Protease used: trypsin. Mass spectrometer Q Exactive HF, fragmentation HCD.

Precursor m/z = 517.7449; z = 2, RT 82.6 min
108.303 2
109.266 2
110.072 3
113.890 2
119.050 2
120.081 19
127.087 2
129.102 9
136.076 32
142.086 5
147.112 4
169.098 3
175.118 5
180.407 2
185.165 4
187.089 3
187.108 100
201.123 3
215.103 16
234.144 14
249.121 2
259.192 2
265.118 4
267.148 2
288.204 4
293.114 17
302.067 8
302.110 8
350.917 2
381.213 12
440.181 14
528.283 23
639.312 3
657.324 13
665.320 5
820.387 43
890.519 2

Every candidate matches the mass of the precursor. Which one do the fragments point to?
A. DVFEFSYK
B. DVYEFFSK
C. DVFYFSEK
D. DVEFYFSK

B, sequence DVYEFFSK. b and y ions that find a matching peak: 3 for A, 7 for B, 3 for C and 5 for D.

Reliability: 99%
Identified fragments:
187.108	a2
820.387	y6
136.076	imm(Y)
528.283	y4
120.081	imm(F)
293.114	int(YE)
215.103	b2
234.144	y2
440.181	int(YEF)
657.324	y5
381.213	y3
129.102	y1-H2O
147.112	y1
265.118	int(YE-CO)
639.312	y5-H2O